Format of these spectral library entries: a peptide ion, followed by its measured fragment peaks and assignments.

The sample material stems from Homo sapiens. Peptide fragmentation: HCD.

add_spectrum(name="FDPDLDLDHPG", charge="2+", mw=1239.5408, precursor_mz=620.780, peak_list={120.081: (100, "imm. F"), 489.732: (91, "y9++"), 173.093: (75, "y2"), 213.088: (71, "internal-DP"), 806.371: 59, 881.403: (59, "y8"), 766.375: (58, "y7"), 294.182: 58, 978.456: (54, "y9"), 653.291: (44, "y6"), 217.098: 41, 110.072: (40, "imm. H"), 129.103: 39, 235.109: (39, "a2"), 203.122: 39, 147.113: 38, 185.093: (30, "internal-DP-CO"), 441.199: (30, "internal-DPDL"), 778.376: 27, 130.087: 26, 205.117: 25, 669.311: (25, "internal-PDLDLD"), 263.103: (24, "b2"), 945.458: 24, 538.266: (23, "y5"), 310.152: (23, "y3"), 755.419: 21, 594.290: 21, 709.318: 20, 1008.526: 20, 252.110: 20, 481.206: (20, "internal-DLDH"), 631.290: 19, 495.264: 18, 366.178: (16, "internal-LDH"), 944.458: 16, 326.172: (15, "internal-PDL"), 158.101: 14, 504.767: 14, 608.351: 13, 745.375: 13, 1006.524: 13, 744.375: 13, 496.260: 12, 425.179: (12, "y4"), 566.295: 12, 292.142: (12, "y3-H2O"), 630.290: 12, 816.415: 12, 328.115: (12, "internal-DPD"), 400.182: 11, 603.297: 11, 815.414: 11, 894.483: 11, 399.178: 11, 611.309: 11, 893.486: 11, 482.217: 11, 607.348: 10, 191.119: 10, 494.263: 10, 235.084: 10, 503.765: 10, 554.295: 10})
Confidence in the match: confident, 99%

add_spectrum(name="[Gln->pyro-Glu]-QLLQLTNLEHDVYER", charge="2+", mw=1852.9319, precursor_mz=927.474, peak_list={242.149: (100, "internal-LQ"), 338.207: (91, "b3"), 818.378: (89, "y6"), 566.293: (82, "y4"), 101.071: (68, "imm. Q"), 175.119: (64, "y1"), 1275.594: (59, "y10"), 466.266: (57, "b4"), 947.420: (49, "y7"), 1174.547: (44, "y9"), 1060.504: (35, "y8"), 355.234: (34, "internal-LLQ"), 681.320: (28, "y5"), 467.225: (27, "y3"), 1388.678: (25, "y11"), 579.349: (23, "b5"), 429.088: 23, 310.212: (19, "a3"), 197.127: (17, "a2"), 201.123: 17, 438.272: (16, "a4"), 131.117: 14, 110.071: (13, "imm. H"), 662.386: (12, "b6-H2O"), 136.075: (12, "imm. Y"), 216.097: (12, "internal-TN"), 166.812: 11, 710.306: 11, 515.224: (11, "internal-HDVY"), 304.161: (11, "y2"), 147.113: 10, 929.411: (10, "y7-H2O"), 1854.351: 10, 329.181: (10, "internal-LTN"), 757.354: 10, 1157.527: (10, "y9-NH3"), 253.093: (9, "internal-HD"), 173.127: 9, 1271.171: 9, 326.170: 9, 287.136: (9, "y2-NH3"), 440.217: 8, 814.665: 8, 934.375: 8, 1012.167: 8, 567.287: 8, 1577.210: 8, 1408.468: 8, 1531.752: 8, 200.139: 8, 120.081: 8, 181.608: 8, 285.113: 8, 933.369: 8, 1439.505: 7, 797.542: 7, 450.542: 7, 233.953: 7, 121.979: 7, 1500.188: 7, 293.261: 7, 1453.383: 7, 133.877: 7, 244.166: 7})
Confidence in the match: confident, 99%

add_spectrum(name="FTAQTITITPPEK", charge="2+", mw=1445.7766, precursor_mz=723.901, peak_list={337.023: 100, 470.264: (74, "y4"), 305.993: 51, 313.027: 33, 785.447: (32, "y7"), 509.994: 29, 999.584: (28, "y9"), 571.310: (24, "y5"), 284.011: 21, 231.114: (18, "b2-H2O"), 898.538: (18, "y8"), 249.126: (16, "b2"), 633.322: 15, 120.081: (15, "imm. F"), 319.013: 15, 302.152: (14, "b3-H2O"), 1198.670: (13, "y11"), 221.129: (13, "a2"), 129.103: (11, "y1-H2O"), 176.107: 11, 532.980: 10, 518.978: 9, 295.998: 9, 110.072: 5, 619.313: 5, 147.113: (5, "y1"), 720.968: 5, 736.309: 5, 342.170: 5, 496.995: 4, 301.153: (4, "internal-TAQ"), 1110.622: (4, "y10-NH3"), 213.993: 4, 136.076: 4, 373.209: (4, "y3"), 553.303: (4, "y5-H2O"), 445.242: 4, 255.019: 4, 1127.646: (4, "y10"), 684.396: (4, "y6"), 335.008: 4, 781.404: 4, 896.429: 3, 230.078: 3, 215.140: (3, "internal-TI"), 273.030: 3, 187.146: (3, "internal-TI-CO"), 702.958: 3, 283.143: (3, "internal-TAQ-H2O"), 911.257: 3, 452.259: (3, "y4-H2O"), 393.300: 3, 200.104: (3, "internal-AQ"), 644.338: (3, "b6-H2O"), 555.828: 3, 337.188: 3, 504.949: 3, 317.019: 3, 227.104: (2, "internal-PE"), 274.014: 2, 212.105: 2, 315.046: 2, 187.073: 2, 539.005: 2})
Confidence in the match: confident, 99%